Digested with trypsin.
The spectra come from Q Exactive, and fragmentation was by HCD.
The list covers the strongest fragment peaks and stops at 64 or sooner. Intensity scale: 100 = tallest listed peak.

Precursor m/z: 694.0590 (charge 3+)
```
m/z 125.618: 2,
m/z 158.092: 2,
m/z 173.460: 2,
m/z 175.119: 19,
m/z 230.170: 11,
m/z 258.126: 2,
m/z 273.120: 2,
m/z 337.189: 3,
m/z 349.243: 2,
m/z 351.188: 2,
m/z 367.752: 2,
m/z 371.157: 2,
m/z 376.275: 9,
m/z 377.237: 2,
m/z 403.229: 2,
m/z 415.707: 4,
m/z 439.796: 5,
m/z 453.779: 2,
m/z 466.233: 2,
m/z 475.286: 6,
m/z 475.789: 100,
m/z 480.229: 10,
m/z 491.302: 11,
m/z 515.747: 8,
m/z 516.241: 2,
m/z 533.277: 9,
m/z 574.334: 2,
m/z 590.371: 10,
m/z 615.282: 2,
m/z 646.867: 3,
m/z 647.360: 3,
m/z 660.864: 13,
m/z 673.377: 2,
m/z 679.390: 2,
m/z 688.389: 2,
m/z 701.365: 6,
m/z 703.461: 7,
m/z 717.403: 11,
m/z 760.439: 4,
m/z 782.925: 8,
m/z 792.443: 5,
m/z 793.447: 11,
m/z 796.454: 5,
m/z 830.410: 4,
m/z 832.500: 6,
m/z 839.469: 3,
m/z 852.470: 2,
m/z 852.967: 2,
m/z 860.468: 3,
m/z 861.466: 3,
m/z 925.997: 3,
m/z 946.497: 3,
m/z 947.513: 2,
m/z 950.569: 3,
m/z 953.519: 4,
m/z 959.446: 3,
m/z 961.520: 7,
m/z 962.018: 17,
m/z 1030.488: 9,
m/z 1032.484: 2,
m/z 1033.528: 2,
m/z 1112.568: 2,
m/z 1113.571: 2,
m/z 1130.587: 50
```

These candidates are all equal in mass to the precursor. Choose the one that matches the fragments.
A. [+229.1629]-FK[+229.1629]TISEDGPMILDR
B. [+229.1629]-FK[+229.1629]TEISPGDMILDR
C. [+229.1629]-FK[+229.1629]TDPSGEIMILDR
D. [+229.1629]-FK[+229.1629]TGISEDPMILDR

C, that is, [+229.1629]-FK[+229.1629]TDPSGEIMILDR. Matched b and y ions stand at 10 for A, 10 for B, 17 for C and 10 for D.

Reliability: good, 90%
Peak labels: 175.119 (y1), 403.229 (y3), 647.360 (y5), 760.439 (y6), 946.497 (y8), 1033.528 (y9), 1130.587 (y10), 852.470 (y13^2), 377.237 (b1), 367.752 (b2^2), 950.569 (b4), 475.789 (b4^2), 660.864 (b8^2), 717.403 (b9^2), 782.925 (b10^2), 839.469 (b11^2), 953.519 (b13^2), 158.092 (y1-NH3), 273.120 (y2-NH3), 1112.568 (y10-H2O), 1113.571 (y10-NH3), 349.243 (a1), 371.157 (PSGE internal), 615.282 (PSGEIM internal), 230.170 (whole tag), 852.967 (y13^2+i)